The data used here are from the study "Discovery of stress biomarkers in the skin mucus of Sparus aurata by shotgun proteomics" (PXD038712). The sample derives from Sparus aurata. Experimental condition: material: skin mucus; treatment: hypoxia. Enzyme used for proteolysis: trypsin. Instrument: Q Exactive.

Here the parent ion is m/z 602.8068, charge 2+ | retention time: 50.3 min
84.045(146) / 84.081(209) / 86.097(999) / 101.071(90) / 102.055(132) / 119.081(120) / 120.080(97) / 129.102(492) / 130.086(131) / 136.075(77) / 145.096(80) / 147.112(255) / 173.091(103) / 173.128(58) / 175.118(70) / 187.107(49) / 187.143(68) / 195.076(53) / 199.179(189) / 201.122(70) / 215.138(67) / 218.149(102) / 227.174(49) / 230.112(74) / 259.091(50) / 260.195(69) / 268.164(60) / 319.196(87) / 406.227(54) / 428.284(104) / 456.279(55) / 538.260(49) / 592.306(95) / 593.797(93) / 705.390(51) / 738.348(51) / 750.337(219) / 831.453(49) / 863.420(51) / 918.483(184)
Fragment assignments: Imm-L/I (86.097) | y1-H2O (129.102) | y1 (147.112) | Imm-K-NH3 (84.081) | y8 (918.483) | Imm-E-H2O (84.045) | Imm-E (102.055) | y1-NH3 (130.086) | y2 (218.149) | prec-H2O 2+ (593.797) | a1 (101.071) | y3 (319.196) | y2-NH3 (201.122)
Likeliest peptide: QSAEEDILTAK (strong, 90%)
Molecular formula: C50H85N13O21; Mass error: +0.6 ppm; Intensity explained: 59%; Bonds covered: 4 of 10; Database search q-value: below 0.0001; Protein: Epidermal growth factor receptor kinase substrate 8-like protein 1 (LOC115571062, A0A671W3Y2); Organism: Sparus aurata; Observed mass: 1203.599 Da